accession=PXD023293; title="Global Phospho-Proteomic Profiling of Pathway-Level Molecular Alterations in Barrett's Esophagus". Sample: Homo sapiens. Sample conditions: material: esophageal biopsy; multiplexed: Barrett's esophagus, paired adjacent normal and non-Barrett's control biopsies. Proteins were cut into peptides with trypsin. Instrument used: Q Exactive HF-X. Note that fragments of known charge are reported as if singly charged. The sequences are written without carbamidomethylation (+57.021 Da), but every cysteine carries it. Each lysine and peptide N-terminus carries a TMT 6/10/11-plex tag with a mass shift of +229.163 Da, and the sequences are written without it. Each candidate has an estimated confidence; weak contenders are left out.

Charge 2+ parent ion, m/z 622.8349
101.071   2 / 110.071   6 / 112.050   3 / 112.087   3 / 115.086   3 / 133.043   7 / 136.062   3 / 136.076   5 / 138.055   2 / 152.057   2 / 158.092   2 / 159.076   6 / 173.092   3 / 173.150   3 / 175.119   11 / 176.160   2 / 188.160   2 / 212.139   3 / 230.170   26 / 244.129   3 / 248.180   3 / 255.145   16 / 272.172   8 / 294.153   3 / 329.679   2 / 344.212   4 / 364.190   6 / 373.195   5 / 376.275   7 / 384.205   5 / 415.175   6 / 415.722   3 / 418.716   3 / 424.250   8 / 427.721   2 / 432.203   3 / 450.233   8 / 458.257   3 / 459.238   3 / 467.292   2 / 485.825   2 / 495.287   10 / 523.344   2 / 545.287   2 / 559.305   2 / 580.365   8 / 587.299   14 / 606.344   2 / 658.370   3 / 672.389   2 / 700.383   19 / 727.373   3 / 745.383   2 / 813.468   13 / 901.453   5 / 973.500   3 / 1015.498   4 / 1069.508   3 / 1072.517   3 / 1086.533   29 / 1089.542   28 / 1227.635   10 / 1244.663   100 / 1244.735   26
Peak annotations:
| m/z | ion |
|---|---|
| 175.119 | y1 |
| 272.172 | y2 |
| 432.203 | y3 |
| 545.287 | y4 |
| 658.370 | y5 |
| 901.453 | y7 |
| 344.212 | b1 |
| 458.257 | b2 |
| 587.299 | b3 |
| 700.383 | b4 |
| 813.468 | b5 |
| 973.500 | b6 |
| 158.092 | y1-NH3 |
| 255.145 | y2-NH3 |
| 415.175 | y3-NH3 |
| 559.305 | a3 |
| 672.389 | a4 |
| 1244.663 | prec |
| 112.087 | R-NH3 immonium |
| 133.043 | C(cam) immonium |
| 230.170 | cleaved tag |
Call: NNELICPR - 99%
Formula: C49[13C]4H90N15[15N]O16S
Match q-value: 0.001
Taxon: Homo sapiens
Measured neutral mass: 1243.655 Da
Order not shown by the fragments: none